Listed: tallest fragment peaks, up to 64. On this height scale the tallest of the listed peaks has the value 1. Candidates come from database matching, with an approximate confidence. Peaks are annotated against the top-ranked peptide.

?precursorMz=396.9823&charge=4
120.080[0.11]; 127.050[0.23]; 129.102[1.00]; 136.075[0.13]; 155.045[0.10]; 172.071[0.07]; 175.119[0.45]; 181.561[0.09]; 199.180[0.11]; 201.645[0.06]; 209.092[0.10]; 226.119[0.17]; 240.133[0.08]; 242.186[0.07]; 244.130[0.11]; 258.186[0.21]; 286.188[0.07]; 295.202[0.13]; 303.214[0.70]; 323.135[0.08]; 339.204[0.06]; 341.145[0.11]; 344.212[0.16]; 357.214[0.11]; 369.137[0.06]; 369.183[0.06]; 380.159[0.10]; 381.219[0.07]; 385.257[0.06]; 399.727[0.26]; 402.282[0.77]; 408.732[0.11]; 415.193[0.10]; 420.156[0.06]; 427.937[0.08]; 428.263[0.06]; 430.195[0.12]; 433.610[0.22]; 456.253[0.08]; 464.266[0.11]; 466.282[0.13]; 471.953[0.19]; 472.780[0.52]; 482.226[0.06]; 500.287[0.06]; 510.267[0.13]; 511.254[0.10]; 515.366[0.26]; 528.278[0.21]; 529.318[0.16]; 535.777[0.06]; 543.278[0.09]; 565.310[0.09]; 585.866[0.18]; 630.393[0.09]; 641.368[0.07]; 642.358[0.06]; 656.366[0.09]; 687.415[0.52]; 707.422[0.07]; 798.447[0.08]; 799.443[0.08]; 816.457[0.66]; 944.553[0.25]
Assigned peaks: 155.045 -> b2-NH3, 172.071 -> b2, 175.119 -> y1, 201.645 -> y3++, 242.186 -> internal-KL, 244.130 -> internal-DK, 258.186 -> y4++, 286.188 -> y2-NH3, 303.214 -> y2, 344.212 -> y6++, 357.214 -> internal-DKL, 385.257 -> y3-NH3, 399.727 -> y7-H2O++, 402.282 -> y3, 408.732 -> y7++, 415.193 -> b4, 430.195 -> internal-KEGD, 433.610 -> y11+++, 464.266 -> y8-NH3++, 471.953 -> y12+++, 472.780 -> y8++, 510.267 -> b5-H2O, 511.254 -> b5-NH3, 515.366 -> y4, 528.278 -> b5, 529.318 -> y9++, 535.777 -> b10++, 585.866 -> y10++, 630.393 -> y5, 641.368 -> b6, 687.415 -> y6, 707.422 -> y12++, 798.447 -> y7-H2O, 816.457 -> y7, 944.553 -> y8
Best match: GNDKLIKEGDIVKR
Chance of being right: 99%
PTMs: none
Precursor mass error: +0.4 ppm
Explained intensity: 67%
Protein match: ATP synthase F(1) complex subunit alpha, mitochondrial (ATP5F1A, P25705)
Species: Homo sapiens
Precursor neutral mass: 1583.900 Da

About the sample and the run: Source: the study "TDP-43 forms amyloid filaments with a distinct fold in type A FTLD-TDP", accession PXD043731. The sample was obtained from Homo sapiens. Peptides were generated by digestion with chymotrypsin. Mass spectrometer Orbitrap Eclipse, fragmentation HCD.